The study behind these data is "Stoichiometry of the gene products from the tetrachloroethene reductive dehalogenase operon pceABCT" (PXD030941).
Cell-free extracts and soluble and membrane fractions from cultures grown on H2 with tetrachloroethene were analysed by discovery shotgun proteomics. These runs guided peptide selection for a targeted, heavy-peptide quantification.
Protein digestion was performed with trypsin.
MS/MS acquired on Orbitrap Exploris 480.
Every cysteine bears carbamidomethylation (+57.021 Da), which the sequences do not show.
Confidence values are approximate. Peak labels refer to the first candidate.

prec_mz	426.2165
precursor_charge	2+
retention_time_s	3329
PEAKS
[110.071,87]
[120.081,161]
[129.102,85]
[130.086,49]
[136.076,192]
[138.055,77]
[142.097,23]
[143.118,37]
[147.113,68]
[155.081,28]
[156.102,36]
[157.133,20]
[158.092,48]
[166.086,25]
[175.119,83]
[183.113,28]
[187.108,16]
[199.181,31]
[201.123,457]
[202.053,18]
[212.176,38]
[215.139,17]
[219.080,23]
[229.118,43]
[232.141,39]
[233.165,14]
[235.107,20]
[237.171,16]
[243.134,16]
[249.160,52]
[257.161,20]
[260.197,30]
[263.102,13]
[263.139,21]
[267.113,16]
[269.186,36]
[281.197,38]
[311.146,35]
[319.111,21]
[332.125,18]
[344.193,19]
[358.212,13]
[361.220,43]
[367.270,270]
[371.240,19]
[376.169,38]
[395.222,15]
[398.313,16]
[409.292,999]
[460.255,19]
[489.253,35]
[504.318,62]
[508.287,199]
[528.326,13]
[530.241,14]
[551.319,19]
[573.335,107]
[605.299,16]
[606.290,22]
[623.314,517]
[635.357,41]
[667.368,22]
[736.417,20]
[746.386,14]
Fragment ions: {"Imm-F": 120.081, "y1-NH3": 158.092, "y1": 175.119, "a2": 201.123, "b2": 229.118, "y2-NH3": 257.161, "y3-NH3": 344.193, "y3": 361.220, "y4": 508.287, "y5-H2O": 605.299, "y5-NH3": 606.290, "y5": 623.314}
Plausible peptides: {"DIDFSVR": 0.90}
Molecular formula: C37H58N10O13
Calculated mass: 850.4185 Da
Precursor mass error: -0.0 ppm
Matched intensity: 35%
Cleavages seen: 4 of 6
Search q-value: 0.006
Precursor neutral mass: 850.418 Da
Order not shown by the fragments: D1-I2, S5-V6